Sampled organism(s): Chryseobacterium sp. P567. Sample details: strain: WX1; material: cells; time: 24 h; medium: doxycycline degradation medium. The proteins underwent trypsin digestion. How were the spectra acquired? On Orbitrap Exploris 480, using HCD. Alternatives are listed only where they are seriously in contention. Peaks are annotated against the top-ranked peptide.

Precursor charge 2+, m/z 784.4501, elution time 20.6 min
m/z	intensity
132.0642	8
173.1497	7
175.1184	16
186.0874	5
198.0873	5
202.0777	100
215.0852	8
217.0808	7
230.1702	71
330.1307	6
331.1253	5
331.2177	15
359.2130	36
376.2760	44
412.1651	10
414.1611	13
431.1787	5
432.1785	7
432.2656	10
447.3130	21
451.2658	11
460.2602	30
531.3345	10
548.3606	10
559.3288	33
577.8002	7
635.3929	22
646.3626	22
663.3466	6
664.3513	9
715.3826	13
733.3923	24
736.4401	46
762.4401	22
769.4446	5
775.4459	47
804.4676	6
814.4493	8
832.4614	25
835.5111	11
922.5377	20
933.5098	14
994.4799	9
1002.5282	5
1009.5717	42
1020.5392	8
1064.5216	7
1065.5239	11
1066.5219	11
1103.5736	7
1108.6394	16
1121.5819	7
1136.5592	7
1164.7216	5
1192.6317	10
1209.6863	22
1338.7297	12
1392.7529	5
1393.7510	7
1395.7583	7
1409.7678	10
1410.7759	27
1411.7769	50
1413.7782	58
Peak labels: 376.2760 (y1), 447.3130 (y2), 548.3606 (y3), 635.3929 (y4), 736.4401 (y5), 835.5111 (y6), 922.5377 (y7), 1009.5717 (y8), 1108.6394 (y9), 1209.6863 (y10), 359.2130 (b1), 460.2602 (b2), 559.3288 (b3), 646.3626 (b4), 733.3923 (b5), 832.4614 (b6), 933.5098 (b7), 1020.5392 (b8), 1121.5819 (b9), 1192.6317 (b10), 715.3826 (b5-H2O), 814.4493 (b6-H2O), 1002.5282 (b8-H2O), 1103.5736 (b9-H2O), 331.2177 (a1), 432.2656 (a2), 531.3345 (a3), 804.4676 (a6), 775.4459 (prec-H2O++), 230.1702 (intact tag)
Top hit: [TMT6plex]-ETVSSVTSTAK[TMT6plex] (0.99)
PTMs: a TMT 6/10/11-plex tag on the N-terminus and a TMT 6/10/11-plex tag on K11
Chemical formula: C61[13C]8H120N14[15N]2O24
Monoisotopic mass: 1566.8870 Da
Precursor error: -0.9 ppm
Intensity explained: 57%
Neutral mass: 1566.886 Da
Stretches of unproven order: none